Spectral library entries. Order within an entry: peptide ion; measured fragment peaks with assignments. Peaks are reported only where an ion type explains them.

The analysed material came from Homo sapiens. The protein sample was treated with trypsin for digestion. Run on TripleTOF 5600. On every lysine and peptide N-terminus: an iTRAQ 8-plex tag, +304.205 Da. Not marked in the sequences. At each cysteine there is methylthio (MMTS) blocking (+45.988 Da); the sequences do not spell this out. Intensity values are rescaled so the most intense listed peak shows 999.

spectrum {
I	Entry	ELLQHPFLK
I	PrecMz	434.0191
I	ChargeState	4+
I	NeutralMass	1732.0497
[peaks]
101.07/130(immonium Q) 102.05/181(immonium E) 110.07/999(immonium H) 305.21/283(tag ion) 379.21/193(LQH internal) 451.32/769(y1)
547.33/488(b2) 564.39/233(y2) 660.42/155(b3) 711.46/232(y3) 788.48/311(b4) 808.52/643(y4)
}
How sure: near certain

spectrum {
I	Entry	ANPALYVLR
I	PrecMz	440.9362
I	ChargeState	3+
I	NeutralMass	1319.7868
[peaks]
136.08/336(immonium Y) 175.12/412(y1) 271.17/152(y2-NH3) 376.24/199(b1) 490.29/999(b2) 533.31/61(y4-NH3)
550.33/248(y4) 663.42/450(y5)
}
How sure: near certain

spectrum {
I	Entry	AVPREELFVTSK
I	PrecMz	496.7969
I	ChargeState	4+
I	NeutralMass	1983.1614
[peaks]
305.21/214(tag ion) 376.25/267(b1) 451.32/999(y1) 475.32/134(b2) 493.78/230(b6^2) 538.35/356(y2)
550.32/218(b7^2) 623.85/134(b8^2) 639.40/163(y3)
}
How sure: near certain